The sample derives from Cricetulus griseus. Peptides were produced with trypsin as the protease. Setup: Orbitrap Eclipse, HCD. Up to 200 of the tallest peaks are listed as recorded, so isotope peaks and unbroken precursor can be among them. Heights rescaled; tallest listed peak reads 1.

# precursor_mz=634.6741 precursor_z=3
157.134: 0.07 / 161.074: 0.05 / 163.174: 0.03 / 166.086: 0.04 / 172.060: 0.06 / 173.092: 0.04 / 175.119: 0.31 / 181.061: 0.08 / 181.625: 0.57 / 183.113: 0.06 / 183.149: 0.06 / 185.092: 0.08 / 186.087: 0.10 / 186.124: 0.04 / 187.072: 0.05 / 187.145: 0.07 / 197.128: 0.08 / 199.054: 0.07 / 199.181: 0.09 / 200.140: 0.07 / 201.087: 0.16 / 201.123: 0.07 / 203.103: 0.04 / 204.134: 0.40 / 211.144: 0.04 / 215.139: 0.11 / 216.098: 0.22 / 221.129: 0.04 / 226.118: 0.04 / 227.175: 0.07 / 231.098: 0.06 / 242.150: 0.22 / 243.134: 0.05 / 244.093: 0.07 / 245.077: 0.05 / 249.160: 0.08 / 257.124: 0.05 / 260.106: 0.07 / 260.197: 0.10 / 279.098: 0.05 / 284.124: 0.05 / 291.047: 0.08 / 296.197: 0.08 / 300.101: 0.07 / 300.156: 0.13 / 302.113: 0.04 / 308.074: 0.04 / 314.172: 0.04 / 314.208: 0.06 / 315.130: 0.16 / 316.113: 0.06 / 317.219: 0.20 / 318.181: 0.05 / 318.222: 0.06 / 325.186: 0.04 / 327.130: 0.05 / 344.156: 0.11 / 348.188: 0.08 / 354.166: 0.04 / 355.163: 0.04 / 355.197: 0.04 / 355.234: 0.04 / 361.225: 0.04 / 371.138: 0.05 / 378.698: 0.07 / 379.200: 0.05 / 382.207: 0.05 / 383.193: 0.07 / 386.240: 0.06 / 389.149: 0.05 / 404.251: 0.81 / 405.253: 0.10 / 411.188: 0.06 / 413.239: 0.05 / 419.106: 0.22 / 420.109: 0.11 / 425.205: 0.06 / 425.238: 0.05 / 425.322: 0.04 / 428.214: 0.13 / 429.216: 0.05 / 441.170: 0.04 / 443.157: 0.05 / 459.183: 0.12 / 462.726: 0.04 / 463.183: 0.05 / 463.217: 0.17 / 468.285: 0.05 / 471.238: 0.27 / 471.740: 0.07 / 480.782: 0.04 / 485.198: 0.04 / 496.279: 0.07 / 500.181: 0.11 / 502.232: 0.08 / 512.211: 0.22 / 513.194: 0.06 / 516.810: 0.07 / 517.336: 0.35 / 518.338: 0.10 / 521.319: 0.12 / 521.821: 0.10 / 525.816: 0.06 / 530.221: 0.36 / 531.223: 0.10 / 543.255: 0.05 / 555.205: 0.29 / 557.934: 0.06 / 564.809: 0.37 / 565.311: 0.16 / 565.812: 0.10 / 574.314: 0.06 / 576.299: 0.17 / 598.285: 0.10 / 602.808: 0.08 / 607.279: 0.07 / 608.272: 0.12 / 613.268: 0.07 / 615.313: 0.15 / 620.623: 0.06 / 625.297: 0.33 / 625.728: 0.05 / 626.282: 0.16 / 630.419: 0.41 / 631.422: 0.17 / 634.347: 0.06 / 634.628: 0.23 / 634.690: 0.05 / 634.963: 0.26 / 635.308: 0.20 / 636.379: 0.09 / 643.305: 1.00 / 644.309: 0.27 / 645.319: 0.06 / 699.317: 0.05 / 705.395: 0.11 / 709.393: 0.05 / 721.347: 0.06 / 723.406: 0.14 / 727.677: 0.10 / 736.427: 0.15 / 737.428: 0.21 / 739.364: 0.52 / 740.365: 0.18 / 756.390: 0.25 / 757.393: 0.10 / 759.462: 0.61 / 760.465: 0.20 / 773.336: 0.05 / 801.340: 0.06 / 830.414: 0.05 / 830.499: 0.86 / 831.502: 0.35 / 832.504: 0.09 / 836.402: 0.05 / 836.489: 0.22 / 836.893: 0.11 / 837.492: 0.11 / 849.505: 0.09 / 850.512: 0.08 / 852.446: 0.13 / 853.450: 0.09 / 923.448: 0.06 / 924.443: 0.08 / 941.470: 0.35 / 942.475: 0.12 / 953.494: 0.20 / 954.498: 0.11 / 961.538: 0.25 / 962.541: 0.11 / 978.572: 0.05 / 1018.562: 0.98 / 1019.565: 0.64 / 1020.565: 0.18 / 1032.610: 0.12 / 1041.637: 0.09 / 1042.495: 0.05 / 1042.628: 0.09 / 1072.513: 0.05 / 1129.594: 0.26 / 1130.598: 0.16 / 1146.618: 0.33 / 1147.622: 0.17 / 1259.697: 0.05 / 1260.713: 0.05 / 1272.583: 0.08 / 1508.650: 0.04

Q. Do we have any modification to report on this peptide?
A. No.

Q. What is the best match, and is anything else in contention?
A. SQQDALIQGMAELISIGK
Reliability: confident, 99%

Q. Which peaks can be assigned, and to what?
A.
m/z 204.134: y2+
m/z 317.219: y3+
m/z 404.251: y4+
m/z 517.336: y5+
m/z 630.419: y6+
m/z 759.462: y7+
m/z 830.499: y8+
m/z 961.538: y9+
m/z 1018.562: y10+
m/z 1146.618: y11+
m/z 1259.697: y12+
m/z 216.098: b2+
m/z 344.156: b3+
m/z 459.183: b4+
m/z 530.221: b5+
m/z 643.305: b6+
m/z 756.390: b7+
m/z 941.470: b9+
m/z 1072.513: b10+
m/z 1272.583: b12+
m/z 186.124: y2-H2O+
m/z 386.240: y4-H2O+
m/z 1129.594: y11-NH3+
m/z 564.809: y11-H2O++
m/z 327.130: b3-NH3+
m/z 441.170: b4-H2O+
m/z 512.211: b5-H2O+
m/z 513.194: b5-NH3+
m/z 625.297: b6-H2O+
m/z 626.282: b6-NH3+
m/z 739.364: b7-NH3+
m/z 924.443: b9-NH3+
m/z 615.313: a6+
m/z 173.092: int(AE-CO)
m/z 183.113: int(IS-H2O)
m/z 186.087: int(QG)
m/z 187.072: int(DA)
m/z 199.181: int(LI-CO)
m/z 201.087: int(AE)
m/z 201.123: int(IS)
m/z 215.139: int(EL-CO)
m/z 227.175: int(LI)
m/z 242.150: int(IQ)
m/z 243.134: int(EL)
m/z 244.093: int(QD)
m/z 257.124: int(QQ)
m/z 260.106: int(GMA)
m/z 296.197: int(LIS-H2O)
m/z 300.156: int(DAL)
m/z 314.172: int(AEL)
m/z 314.208: int(LIS)
m/z 315.130: int(QDA)
m/z 355.234: int(LIQ)
m/z 389.149: int(GMAE)
m/z 413.239: int(DALI)
m/z 428.214: int(QDAL)
m/z 318.222: y3+ iso1
m/z 405.253: y4+ iso1
m/z 429.216: int(QDAL) iso1
m/z 518.338: y5+ iso1
m/z 531.223: b5+ iso1
m/z 565.311: y11-H2O++ iso1
m/z 565.812: y11-H2O++ iso2
m/z 631.422: y6+ iso1
m/z 644.309: b6+ iso1
m/z 740.365: b7-NH3+ iso1
m/z 757.393: b7+ iso1
m/z 760.465: y7+ iso1
m/z 831.502: y8+ iso1
m/z 832.504: y8+ iso2
m/z 942.475: b9+ iso1
m/z 962.541: y9+ iso1
m/z 1019.565: y10+ iso1
m/z 1020.565: y10+ iso2
m/z 1130.598: y11-NH3+ iso1
m/z 1147.622: y11+ iso1
Further peaks fit a co-eluting peptide: LPSGLPASLLTLYLDSNK/3 at m/z 634.69, with b2+ 211.144, y3+ 348.188, b4+ 355.197, y4+ 463.217, b5+ 468.285, y5+ 576.299, b8+ 723.406, b9+ 836.489, y7+ 852.446, y8+ 953.494